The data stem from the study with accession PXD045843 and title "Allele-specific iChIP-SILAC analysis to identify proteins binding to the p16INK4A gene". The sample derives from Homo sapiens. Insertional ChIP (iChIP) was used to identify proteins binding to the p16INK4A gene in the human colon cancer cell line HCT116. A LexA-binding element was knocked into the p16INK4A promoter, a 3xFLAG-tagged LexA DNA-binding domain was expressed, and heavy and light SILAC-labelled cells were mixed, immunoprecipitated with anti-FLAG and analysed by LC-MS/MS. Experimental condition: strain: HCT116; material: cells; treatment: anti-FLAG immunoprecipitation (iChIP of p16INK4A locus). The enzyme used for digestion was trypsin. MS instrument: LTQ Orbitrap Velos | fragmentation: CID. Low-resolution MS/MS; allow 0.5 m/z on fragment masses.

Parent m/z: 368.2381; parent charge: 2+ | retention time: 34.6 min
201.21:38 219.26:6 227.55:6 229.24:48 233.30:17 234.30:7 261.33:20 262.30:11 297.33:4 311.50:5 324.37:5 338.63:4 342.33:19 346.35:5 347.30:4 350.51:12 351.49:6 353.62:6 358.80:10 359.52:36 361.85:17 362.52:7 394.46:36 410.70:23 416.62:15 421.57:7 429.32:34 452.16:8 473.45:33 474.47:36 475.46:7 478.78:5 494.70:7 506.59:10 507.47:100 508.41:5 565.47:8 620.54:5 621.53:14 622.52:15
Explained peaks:
201.21 a2
229.24 b2
324.37 b3-H2O
342.33 b3
359.52 p-H2O^2
394.46 y4
507.47 y5
508.41 y5 13C
565.47 b6-H2O
620.54 y6
Candidate sequences:
  DLIGIAK[Label:13C(6)] (confidence 0.85)
Calculated monoisotopic mass: 734.4634 Da
Precursor error: -2.3 ppm
Share of listed intensity explained: 45%
Backbone bonds with an ion: 3 of 6
Residues the ladder does not order: G4-K7